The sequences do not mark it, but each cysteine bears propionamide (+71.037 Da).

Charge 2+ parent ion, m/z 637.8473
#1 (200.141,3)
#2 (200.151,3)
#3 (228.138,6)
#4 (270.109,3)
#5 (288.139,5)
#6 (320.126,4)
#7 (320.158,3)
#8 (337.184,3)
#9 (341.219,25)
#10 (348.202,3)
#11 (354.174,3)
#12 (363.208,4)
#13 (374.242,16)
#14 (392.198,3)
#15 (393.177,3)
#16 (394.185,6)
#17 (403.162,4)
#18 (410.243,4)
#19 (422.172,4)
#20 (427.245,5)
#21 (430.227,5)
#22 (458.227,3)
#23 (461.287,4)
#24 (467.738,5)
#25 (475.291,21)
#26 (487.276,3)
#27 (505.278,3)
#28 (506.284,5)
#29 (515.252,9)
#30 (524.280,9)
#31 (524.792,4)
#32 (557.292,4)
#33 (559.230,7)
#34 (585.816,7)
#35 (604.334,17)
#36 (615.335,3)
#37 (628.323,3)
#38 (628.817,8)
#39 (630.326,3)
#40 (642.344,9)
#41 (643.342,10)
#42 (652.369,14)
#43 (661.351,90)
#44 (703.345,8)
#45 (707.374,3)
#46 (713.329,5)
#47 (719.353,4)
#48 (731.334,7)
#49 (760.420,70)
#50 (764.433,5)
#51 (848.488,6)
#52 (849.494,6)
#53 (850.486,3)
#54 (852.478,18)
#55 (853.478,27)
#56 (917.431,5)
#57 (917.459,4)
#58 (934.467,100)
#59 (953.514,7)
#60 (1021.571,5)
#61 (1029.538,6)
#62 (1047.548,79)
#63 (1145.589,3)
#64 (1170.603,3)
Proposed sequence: NILCVGETGIGK
Reliability: 50%
Other candidates: NILCVGETGLGK 50%
I/L variants: identical fragment masses.
Assigned peaks for the leading candidate: 200.141 a(2), 228.138 b(2), 288.139 LC internal, 341.219 b(3), 374.242 y(4), 467.738 y(9)^2+, 475.291 y(5), 524.280 y(10)^2+, 604.334 y(6), 643.342 y(7)-H2O, 661.351 y(7), 760.420 y(8), 917.431 y(9)-NH3, 934.467 y(9), 1029.538 y(10)-H2O, 1047.548 y(10)

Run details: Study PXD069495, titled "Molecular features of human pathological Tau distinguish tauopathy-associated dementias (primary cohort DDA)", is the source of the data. Sample organism: Homo sapiens. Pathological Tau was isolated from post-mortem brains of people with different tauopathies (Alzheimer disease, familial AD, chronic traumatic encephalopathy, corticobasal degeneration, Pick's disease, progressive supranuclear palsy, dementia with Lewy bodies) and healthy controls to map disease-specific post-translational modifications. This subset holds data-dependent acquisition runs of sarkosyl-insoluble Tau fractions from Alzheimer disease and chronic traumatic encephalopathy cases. Experimental condition: material: cerebral cortex; clinical group: Alzheimer disease; extract: sarkosyl-insoluble fraction. enzyme=trypsin. The instrument was timsTOF Pro.